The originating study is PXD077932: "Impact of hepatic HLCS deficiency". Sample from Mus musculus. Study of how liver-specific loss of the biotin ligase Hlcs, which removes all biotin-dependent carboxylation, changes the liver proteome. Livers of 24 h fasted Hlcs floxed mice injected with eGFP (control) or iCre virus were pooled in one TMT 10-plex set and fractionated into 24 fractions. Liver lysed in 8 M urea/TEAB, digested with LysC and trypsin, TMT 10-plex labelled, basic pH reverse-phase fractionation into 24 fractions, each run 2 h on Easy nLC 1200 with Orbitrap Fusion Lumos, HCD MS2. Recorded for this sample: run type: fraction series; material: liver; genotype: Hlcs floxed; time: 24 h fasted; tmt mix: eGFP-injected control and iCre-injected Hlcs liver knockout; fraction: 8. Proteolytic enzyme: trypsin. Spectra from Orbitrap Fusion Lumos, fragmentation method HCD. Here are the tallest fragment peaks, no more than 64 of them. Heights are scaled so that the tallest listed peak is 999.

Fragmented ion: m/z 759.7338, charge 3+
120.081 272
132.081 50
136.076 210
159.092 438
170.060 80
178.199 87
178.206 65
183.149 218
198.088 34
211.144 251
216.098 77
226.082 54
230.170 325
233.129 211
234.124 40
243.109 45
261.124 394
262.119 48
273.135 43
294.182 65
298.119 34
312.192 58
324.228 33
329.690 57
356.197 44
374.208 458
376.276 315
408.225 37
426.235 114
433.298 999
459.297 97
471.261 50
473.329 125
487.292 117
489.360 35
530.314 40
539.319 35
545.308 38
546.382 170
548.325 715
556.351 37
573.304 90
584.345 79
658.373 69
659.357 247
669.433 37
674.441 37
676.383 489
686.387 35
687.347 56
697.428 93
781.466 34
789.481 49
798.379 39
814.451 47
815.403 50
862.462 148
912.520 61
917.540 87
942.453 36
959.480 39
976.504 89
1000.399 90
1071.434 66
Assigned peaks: 376.276 y1 +K[TMT6plex] | 433.298 y2 +G | 548.325 y3 +D | 676.383 y4 +Q | 862.462 y5 +W | 976.504 y6 +N | 211.144 b2 +IP | 374.208 b3 +Y | 487.292 b4 +L | 584.345 b5 +P | 697.428 b6 +I | 912.520 b8 +TN | 530.314 y3-H2O | 658.373 y4-H2O | 659.357 y4-NH3 | 329.690 y4-H2O++ | 959.480 y6-NH3 | 356.197 b3-H2O | 183.149 a2 | 459.297 a4 | 556.351 a5 | 669.433 a6 | 198.088 internal TN-H2O | 216.098 internal TN | 233.129 internal PY-CO | 234.124 internal NF-CO | 243.109 internal NQ | 261.124 internal PY | 262.119 internal NF | 294.182 internal PIT-H2O | 312.192 internal PIT | 324.228 internal LPI | 426.235 internal PITN | 471.261 internal PYLP | 573.304 internal PITNF | 687.347 internal PITNFN | 120.081 imm(F) | 136.076 imm(Y) | 159.092 imm(W) | 230.170 cleaved tag
Proposed sequence: IPYLPITNFNQNWQDGK[TMT6plex]
Probability: 99%
PTMs: a TMT 6/10/11-plex tag on K17; Elemental formula: C103[13C]4H158N25[15N]O29; Theoretical neutral mass: 2276.1793 Da; Precursor mass error: +0.1 ppm; Share of listed intensity explained: 84%; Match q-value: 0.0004; Protein: Filamin-B (Flnb, Q80X90); Residues: 153-169; Protein's organism: Mus musculus; Order not fixed by the main ion series: I1-P2, T7-N8, F9-Q11